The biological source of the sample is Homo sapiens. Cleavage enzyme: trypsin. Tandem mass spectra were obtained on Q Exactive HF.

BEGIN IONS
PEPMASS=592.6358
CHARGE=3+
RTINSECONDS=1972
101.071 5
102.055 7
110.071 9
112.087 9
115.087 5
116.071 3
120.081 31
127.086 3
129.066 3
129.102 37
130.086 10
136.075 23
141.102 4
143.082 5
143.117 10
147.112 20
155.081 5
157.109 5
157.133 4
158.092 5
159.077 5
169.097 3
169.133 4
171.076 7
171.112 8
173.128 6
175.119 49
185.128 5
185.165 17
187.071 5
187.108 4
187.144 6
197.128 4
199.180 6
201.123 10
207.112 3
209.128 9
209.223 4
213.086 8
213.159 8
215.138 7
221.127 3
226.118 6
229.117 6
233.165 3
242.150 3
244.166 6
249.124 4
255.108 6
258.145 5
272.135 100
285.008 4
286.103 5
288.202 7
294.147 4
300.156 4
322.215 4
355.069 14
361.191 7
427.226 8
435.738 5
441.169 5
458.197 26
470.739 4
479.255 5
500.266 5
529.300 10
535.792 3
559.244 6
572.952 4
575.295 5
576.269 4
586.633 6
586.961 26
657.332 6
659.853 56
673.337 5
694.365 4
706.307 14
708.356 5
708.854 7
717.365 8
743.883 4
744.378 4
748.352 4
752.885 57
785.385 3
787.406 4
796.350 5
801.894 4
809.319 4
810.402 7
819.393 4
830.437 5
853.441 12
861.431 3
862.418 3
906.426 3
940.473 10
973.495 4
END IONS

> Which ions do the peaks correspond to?
175.119 is y1 +R; 435.738 is y6++; 479.255 is y7++ +S; 535.792 is y8++ +I; 659.853 is y10++ +TF; 717.365 is y11++ +N[Deamidated]; 752.885 is y12++ +A; 810.402 is y13++ +N[Deamidated]; 272.135 is b2 +RN[Deamidated]; 458.197 is b4 +AN[Deamidated]; 559.244 is b5 +T; 706.307 is b6 +F; 819.393 is b7 +I; 906.426 is b8 +S; 708.356 is b12++; 157.109 is y1-H2O; 158.092 is y1-NH3; 500.266 is y3-NH3; 853.441 is y6-NH3; 427.226 is y6-NH3++; 940.473 is y7-NH3; 470.739 is y7-NH3++; 708.854 is y11-NH3++; 743.883 is y12-H2O++; 744.378 is y12-NH3++; 801.894 is y13-NH3++; 255.108 is b2-NH3; 441.169 is b4-NH3; 586.633 is parent-H2O+++; 586.961 is parent-NH3+++; 159.077 is internal-N[Deamidated]A-CO; 173.128 is internal-IS-CO; 187.071 is internal-N[Deamidated]A; 201.123 is internal-IS; 221.127 is internal-TF-CO; 226.118 is internal-PQ; 249.124 is internal-TF; 101.071 is immonium Q; 112.087 is immonium R-NH3; 120.081 is immonium F

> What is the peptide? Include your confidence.
RN[Deamidated]AN[Deamidated]TFISPQQRWR
Match confidence: 99%

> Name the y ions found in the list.
y1, y6, y7, y8, y10, y11, y12 and y13.

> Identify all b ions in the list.
b2, b4, b5, b6, b7, b8 and b12.